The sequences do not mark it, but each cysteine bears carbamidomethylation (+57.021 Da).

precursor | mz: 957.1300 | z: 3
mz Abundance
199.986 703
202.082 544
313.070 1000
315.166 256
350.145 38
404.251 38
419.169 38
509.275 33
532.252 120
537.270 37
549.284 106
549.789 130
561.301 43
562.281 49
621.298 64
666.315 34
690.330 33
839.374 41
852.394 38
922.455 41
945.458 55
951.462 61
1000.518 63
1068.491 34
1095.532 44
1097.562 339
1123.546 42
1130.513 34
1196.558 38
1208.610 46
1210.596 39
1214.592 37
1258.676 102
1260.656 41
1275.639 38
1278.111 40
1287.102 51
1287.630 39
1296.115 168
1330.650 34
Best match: SNILWDKEHIYDEQ[+0.9840]PPNVEEWVK, 80%; SNILWDKEHIYDEQPPNVEEWVK via the M+1 peak, 10%
The 1 Da shift has two readings: isotope or deamidation.
From protein: Occludin (OCLN, Q16625)
Species: Homo sapiens
Assigned peaks for the leading candidate:
| m/z | ion |
|---|---|
| 202.08 | b2+ |
| 315.17 | b3+ |
| 537.27 | internal PPNVE |
| 549.28 | y9++ |
| 549.79 | y9++ 13C |
| 561.30 | y4+ |
| 562.28 | b9++ |
| 951.46 | prec-NH3+++ |
| 1000.52 | y8+ |
| 1097.56 | y9+ |
| 1123.55 | b9+ |
| 1208.61 | y10-H2O+ |
| 1278.11 | y20++ |

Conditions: In terms of species, the sample is from Homo sapiens. Recorded for this sample: material: lung tissue; clinical group: adjacent non-tumor lung; method: label-free LC-MS/MS, Q Exactive, basic reversed-phase fractionation; fraction: bRPLC fraction 06. Protease for the digest: trypsin. Fragmentation = HCD.